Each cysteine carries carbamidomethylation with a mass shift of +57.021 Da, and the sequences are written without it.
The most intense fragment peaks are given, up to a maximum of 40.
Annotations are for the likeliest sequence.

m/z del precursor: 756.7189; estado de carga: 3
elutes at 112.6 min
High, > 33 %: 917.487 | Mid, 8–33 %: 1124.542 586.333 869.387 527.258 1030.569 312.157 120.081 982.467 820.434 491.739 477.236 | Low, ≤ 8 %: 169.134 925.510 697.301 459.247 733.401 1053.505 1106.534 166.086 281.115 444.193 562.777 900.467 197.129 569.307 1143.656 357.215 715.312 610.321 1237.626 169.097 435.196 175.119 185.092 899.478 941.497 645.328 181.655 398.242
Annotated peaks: 166.086 -> y1 +F, 281.115 -> y2 +D, 477.236 -> y4 +PV, 645.328 -> y6 +PA, 941.497 -> b10, 120.081 -> imm F
Possible peptides:
1. LGIGAVVTDDPSNDGVLPAPVDF, probability 60%
Another precursor seems to contribute: MPGGTPSSPGLAAILPSFPSNLR, charge 3, m/z 756.40; its peaks: 175.119 -> y1, 444.193 -> b5, 586.333 -> y5, 715.312 -> b8, 733.401 -> y6, 820.434 -> y7, 869.387 -> b10, 917.487 -> y8, 982.467 -> b11, 1030.569 -> y9, 1053.505 -> b12, 1124.542 -> b13, 1143.656 -> y10, 1237.626 -> b14

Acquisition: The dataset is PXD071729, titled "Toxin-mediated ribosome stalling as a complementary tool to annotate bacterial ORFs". Species sampled: Mycobacterium tuberculosis H37Rv. Digestion of the proteins employed trypsin. Note that the instrument was Orbitrap Eclipse.